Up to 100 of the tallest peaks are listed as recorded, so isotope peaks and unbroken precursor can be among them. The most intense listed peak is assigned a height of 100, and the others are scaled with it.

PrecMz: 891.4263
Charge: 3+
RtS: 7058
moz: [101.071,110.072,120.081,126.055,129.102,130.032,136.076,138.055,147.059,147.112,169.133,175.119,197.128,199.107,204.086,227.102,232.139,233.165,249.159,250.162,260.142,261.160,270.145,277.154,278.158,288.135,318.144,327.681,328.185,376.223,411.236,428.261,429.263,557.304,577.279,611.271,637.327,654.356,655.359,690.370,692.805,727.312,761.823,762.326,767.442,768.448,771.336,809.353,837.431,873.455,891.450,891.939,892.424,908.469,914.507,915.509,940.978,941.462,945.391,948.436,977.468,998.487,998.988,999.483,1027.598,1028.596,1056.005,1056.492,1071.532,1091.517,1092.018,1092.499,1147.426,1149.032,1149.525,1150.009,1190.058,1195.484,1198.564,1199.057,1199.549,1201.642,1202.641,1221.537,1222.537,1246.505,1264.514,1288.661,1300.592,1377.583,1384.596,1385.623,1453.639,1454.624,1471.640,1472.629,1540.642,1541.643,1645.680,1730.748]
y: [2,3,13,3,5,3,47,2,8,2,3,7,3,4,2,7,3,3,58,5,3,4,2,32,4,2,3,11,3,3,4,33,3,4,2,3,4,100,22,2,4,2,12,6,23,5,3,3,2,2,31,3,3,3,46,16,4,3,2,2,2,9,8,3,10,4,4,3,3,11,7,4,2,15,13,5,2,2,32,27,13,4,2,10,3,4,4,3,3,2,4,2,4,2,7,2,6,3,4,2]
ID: YIVDADDRSGEYSC(+71.04)IFLPEPVGR [strong, 90%]
Elemental formula: C118H178N30O39S
Error: -0.7 ppm
Share of listed intensity explained: 81%
Backbone bonds with an ion: 19 of 22
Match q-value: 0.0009
Protein's organism: Mus musculus
Fragment assignments:
| m/z | ion |
|---|---|
| 175.119 | y1 |
| 232.139 | y2 |
| 428.261 | y4 |
| 557.304 | y5 |
| 654.356 | y6 |
| 327.681 | y6²⁺ |
| 767.442 | y7 |
| 914.507 | y8 |
| 1027.598 | y9 |
| 1201.642 | y10 |
| 1288.661 | y11 |
| 940.978 | y16²⁺ |
| 998.487 | y17²⁺ |
| 1056.005 | y18²⁺ |
| 1091.517 | y19²⁺ |
| 1149.032 | y20²⁺ |
| 1198.564 | y21²⁺ |
| 277.154 | b2 |
| 376.223 | b3 |
| 948.436 | b8 |
| 1092.499 | b10 |
| 1221.537 | b11 |
| 611.271 | b11²⁺ |
| 1384.596 | b12 |
| 692.805 | b12²⁺ |
| 1471.640 | b13 |
| 1645.680 | b14 |
| 411.236 | y4-NH3 |
| 270.145 | y5-H2O²⁺ |
| 637.327 | y6-NH3 |
| 1453.639 | b13-H2O |
| 1454.624 | b13-NH3 |
| 727.312 | b13-H2O²⁺ |
| 249.159 | a2 |
| 169.133 | int(PV-CO) |
| 197.128 | int(PV) |
| 199.107 | int(PE-CO) |
| 227.102 | int(PE) |
| 233.165 | int(IF-CO) |
| 260.142 | int(C(+71.04)I-CO) |
| 261.160 | int(IF) |
| 288.135 | int(C(+71.04)I) |
| 328.185 | int(IVD) |
| 120.081 | immonium F |
| 136.076 | immonium Y |
| 250.162 | a2+i |
| 278.158 | b2+i |
| 429.263 | y4+i |
| 655.359 | y6+i |
| 768.448 | y7+i |
| 915.509 | y8+i |
| 998.988 | y17²⁺+i |
| 999.483 | y17²⁺+2i |
| 1028.596 | y9+i |
| 1092.018 | y19²⁺+i |
| 1149.525 | y20²⁺+i |
| 1199.057 | y21²⁺+i |
| 1199.549 | y21²⁺+2i |
| 1202.641 | y10+i |
| 1222.537 | b11+i |

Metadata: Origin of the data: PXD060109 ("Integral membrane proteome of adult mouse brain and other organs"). Sample organism: Mus musculus. The sample: genotype: wild type; material: intestine; extract: integral membrane fraction (carbonate-extracted); time: adult. Protease for the digest: trypsin.